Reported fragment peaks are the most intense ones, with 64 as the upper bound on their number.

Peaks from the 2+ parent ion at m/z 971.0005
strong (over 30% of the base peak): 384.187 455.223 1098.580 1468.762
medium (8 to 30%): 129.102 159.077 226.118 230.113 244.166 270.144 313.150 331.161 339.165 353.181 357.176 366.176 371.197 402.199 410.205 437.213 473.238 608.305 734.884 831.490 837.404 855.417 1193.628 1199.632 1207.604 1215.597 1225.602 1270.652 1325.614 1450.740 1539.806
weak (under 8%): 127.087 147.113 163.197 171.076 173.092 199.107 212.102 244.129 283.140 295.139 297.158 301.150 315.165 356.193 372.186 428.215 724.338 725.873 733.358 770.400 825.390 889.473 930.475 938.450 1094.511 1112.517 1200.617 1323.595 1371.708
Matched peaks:
147.113: y1
244.166: y2
1098.580: y11
1199.632: y12
1270.652: y13
1371.708: y14
1468.762: y15
734.884: y15²⁺
1539.806: y16
770.400: y16²⁺
159.077: b2
230.113: b3
331.161: b4
402.199: b5
473.238: b6
129.102: y1-H2O
1450.740: y15-H2O
725.873: y15-H2O²⁺
212.102: b3-H2O
313.150: b4-H2O
384.187: b5-H2O
455.223: b6-H2O
173.092: internal AT
199.107: internal PT
226.118: internal AAT-H2O
244.129: internal AAT
270.144: internal APT
315.165: internal AATA
Candidate sequences:
- SAATAAPTATPAAQESGTIPK, probability 0.99
Protein's organism: Homo sapiens
Termini: one end was not made by the enzyme

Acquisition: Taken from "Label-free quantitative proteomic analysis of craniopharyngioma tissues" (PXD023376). In terms of species, the sample is from Homo sapiens. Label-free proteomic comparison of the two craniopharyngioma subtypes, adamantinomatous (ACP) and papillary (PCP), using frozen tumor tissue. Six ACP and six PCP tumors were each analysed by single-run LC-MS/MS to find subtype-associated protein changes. Experimental condition: material: tumor tissue; clinical group: papillary craniopharyngioma. Digestion was done with trypsin. The instrument in this experiment was Q Exactive Plus; ions were fragmented by HCD.